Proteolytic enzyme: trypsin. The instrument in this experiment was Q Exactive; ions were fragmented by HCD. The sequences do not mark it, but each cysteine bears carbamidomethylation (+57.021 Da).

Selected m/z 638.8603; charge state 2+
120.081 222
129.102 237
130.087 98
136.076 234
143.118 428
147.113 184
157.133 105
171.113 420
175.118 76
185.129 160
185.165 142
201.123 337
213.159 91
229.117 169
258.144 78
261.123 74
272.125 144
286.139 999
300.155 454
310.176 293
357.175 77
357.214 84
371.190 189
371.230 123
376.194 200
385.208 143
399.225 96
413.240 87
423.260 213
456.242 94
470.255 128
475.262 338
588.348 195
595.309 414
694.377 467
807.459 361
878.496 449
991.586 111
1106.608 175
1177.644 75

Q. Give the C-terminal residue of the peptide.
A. K = lysine.

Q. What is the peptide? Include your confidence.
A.
#1 VADLAIVGDLYK (near certain)

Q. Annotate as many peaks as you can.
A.
| m/z | ion |
|---|---|
| 286.139 | b3 |
| 694.377 | y6 |
| 300.155 | internal-ADL |
| 878.496 | y8 |
| 143.118 | a2 |
| 171.113 | b2 |
| 595.309 | y5 |
| 807.459 | y7 |
| 201.123 | internal-DL-CO |
| 310.176 | y2 |
| 129.102 | y1-H2O |
| 136.076 | Imm-Y |
| 423.260 | y3 |
| 371.190 | internal-ADLA |
| 147.113 | y1 |
| 1106.608 | y10 |
| 229.117 | internal-DL |
| 185.129 | internal-LA |
| 272.125 | internal-VGD |
| 385.208 | internal-IVGD |
| 185.165 | internal-IV-CO |
| 371.230 | a4 |
| 991.586 | y9 |
| 157.133 | internal-LA-CO |
| 130.087 | y1-NH3 |
| 399.225 | b4 |
| 213.159 | internal-IV |
| 413.240 | internal-DLAI |
| 258.144 | a3 |
| 1177.644 | y11 |

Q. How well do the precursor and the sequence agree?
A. The calculated m/z is 638.8610, so the error is -1.1 ppm.